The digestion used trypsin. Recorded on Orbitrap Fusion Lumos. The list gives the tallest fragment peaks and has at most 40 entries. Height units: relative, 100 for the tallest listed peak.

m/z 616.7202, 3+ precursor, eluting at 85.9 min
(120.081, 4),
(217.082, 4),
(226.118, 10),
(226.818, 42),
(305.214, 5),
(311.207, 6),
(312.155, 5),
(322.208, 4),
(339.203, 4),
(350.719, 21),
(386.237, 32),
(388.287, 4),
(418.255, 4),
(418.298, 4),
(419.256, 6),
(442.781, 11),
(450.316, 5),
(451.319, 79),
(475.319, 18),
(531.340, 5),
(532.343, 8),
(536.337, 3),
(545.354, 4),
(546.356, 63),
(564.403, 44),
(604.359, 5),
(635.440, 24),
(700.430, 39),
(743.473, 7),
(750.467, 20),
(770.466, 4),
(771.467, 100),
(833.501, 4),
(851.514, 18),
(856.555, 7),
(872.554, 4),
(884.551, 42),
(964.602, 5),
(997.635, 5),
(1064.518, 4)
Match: [TMTpro]-GIAPGAILTDALK[TMTpro]
Match confidence: secure
Competing matches: none close
Molecular formula: C72[13C]14H148N16[15N]4O23 | Explained intensity: 73% | Cleavages seen: 10 of 12 | Precursor neutral mass: 1847.139 Da
Annotation:
(120.081, 4) = unassigned,
(217.082, 4) = internal TD,
(226.118, 10) = internal APG,
(226.818, 42) = unassigned,
(305.214, 5) = whole tag,
(311.207, 6) = unassigned,
(312.155, 5) = unassigned,
(322.208, 4) = unassigned,
(339.203, 4) = internal IAPG,
(350.719, 21) = unassigned,
(386.237, 32) = unassigned,
(388.287, 4) = unassigned,
(418.255, 4) = unassigned,
(418.298, 4) = unassigned,
(419.256, 6) = unassigned,
(442.781, 11) = unassigned,
(450.316, 5) = unassigned,
(451.319, 79) = y1,
(475.319, 18) = b2,
(531.340, 5) = unassigned,
(532.343, 8) = unassigned,
(536.337, 3) = unassigned,
(545.354, 4) = unassigned,
(546.356, 63) = b3,
(564.403, 44) = y2,
(604.359, 5) = unassigned,
(635.440, 24) = y3,
(700.430, 39) = b5,
(743.473, 7) = a6,
(750.467, 20) = y4,
(770.466, 4) = unassigned,
(771.467, 100) = b6,
(833.501, 4) = y5-H2O,
(851.514, 18) = y5,
(856.555, 7) = a7,
(872.554, 4) = unassigned,
(884.551, 42) = b7,
(964.602, 5) = y6,
(997.635, 5) = b8,
(1064.518, 4) = unassigned